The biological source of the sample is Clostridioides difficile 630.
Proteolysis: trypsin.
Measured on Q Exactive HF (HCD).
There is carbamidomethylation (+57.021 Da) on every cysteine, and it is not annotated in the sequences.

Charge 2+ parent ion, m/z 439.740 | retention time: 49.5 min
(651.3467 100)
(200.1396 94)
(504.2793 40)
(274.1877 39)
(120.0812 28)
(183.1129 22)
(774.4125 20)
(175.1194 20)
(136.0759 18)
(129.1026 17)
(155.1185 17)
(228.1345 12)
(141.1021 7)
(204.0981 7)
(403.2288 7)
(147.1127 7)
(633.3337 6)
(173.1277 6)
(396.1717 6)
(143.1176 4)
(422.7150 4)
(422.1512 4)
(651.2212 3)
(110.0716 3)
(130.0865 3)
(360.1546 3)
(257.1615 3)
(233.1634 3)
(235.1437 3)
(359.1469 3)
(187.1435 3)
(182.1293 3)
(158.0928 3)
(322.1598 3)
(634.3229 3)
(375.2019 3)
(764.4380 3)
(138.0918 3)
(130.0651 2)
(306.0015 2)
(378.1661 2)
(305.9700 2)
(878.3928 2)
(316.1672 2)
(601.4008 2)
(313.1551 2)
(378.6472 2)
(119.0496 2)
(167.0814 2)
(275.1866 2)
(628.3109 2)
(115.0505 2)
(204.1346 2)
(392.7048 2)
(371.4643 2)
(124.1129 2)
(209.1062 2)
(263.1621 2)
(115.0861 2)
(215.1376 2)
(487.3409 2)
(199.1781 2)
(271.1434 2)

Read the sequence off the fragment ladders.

A precursor at m/z 439.740 with charge 2+ means a neutral mass of 877.465 Da.

y fragments, read from the C-terminus, starting with one water and one proton (19.018):
y1 175.1194: +156.1016 = R
y2 274.1877: +99.0683 = V
y3 403.2288: +129.0411 = E
y4 504.2793: +101.0505 = T
y5 651.3467: +147.0674 = F
y6 764.4380: +113.0913 = L/I
From: last y ion; to: whole peptide (MH+); difference: 114.03 = N

b series read N-terminus first; origin at a proton (1.007):
b2 228.1345: +227.1272 = a gap, perhaps A + R, or L/I + N, or Q + V
b3 375.2019: +147.0674 = F

The peptide in the match is NLFTEVR, at 877.466 Da by calculation. Caveat: nothing in these steps tells L from I.

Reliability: 99%
Marked peaks:
175.1194	y1 +R
274.1877	y2 +V
403.2288	y3 +E
504.2793	y4 +T
651.3467	y5 +F
764.4380	y6 +L
228.1345	b2 +NL
375.2019	b3 +F
158.0928	y1-NH3
257.1615	y2-NH3
633.3337	y5-H2O
634.3229	y5-NH3
200.1396	a2
360.1546	int FTE-H2O
378.1661	int FTE
120.0812	immonium F